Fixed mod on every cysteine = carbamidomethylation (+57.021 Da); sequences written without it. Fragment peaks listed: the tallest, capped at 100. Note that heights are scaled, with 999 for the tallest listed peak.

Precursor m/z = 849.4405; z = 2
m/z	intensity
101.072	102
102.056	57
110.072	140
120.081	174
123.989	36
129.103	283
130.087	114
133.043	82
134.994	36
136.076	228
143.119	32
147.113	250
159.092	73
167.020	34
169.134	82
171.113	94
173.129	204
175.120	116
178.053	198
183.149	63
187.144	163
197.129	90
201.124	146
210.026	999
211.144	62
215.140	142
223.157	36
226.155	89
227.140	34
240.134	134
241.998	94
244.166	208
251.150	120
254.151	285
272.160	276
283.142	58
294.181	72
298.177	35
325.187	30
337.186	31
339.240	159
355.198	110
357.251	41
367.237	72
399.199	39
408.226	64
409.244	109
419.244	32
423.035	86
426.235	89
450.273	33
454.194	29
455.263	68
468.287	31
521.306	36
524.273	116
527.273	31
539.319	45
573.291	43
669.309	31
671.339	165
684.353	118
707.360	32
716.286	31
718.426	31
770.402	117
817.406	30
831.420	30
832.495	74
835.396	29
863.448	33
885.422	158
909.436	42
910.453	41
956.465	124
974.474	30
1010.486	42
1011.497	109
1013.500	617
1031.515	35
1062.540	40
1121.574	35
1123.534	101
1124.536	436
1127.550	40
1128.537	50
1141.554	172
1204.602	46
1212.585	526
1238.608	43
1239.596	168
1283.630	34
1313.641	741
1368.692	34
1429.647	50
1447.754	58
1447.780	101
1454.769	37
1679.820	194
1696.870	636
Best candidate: LGTITAQGADVFDYVK - 99%
Modifications: none
Theoretical neutral mass: 1696.8672 Da
Intensity explained: 49%
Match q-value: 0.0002
Source protein: ubiquitinyl hydrolase 1 (ACA1_190280, L8GGJ9)
Residues: 241-256
Organism: Acanthamoeba castellanii
Ions assigned: 147.113 (y1 +K), 409.244 (y3 +YV), 524.273 (y4 +D), 671.339 (y5 +F), 770.402 (y6 +V), 885.422 (y7 +D), 956.465 (y8 +A), 1013.500 (y9 +G), 1141.554 (y10 +Q), 1212.585 (y11 +A), 1313.641 (y12 +T), 171.113 (b2 +LG), 272.160 (b3 +T), 129.103 (y1-H2O), 130.087 (y1-NH3), 1123.534 (y10-H2O), 1124.536 (y10-NH3), 254.151 (b3-H2O), 367.237 (b4-H2O), 468.287 (b5-H2O), 539.319 (b6-H2O), 910.453 (b10-H2O), 143.119 (a2), 244.166 (a3), 187.144 (internal-TI-CO), 197.129 (internal-TI-H2O), 215.140 (internal-TI), 101.072 (Imm-Q), 120.081 (Imm-F), 136.076 (Imm-Y)

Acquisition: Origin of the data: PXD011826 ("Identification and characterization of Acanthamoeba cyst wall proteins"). The sample analysed here came from Acanthamoeba castellanii str. Neff. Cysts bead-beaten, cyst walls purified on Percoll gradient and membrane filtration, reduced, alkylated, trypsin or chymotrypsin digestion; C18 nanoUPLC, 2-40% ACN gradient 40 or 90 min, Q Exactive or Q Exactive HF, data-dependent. Sample details: strain: Neff; material: purified mature cyst walls. Peptides were generated by digestion with trypsin.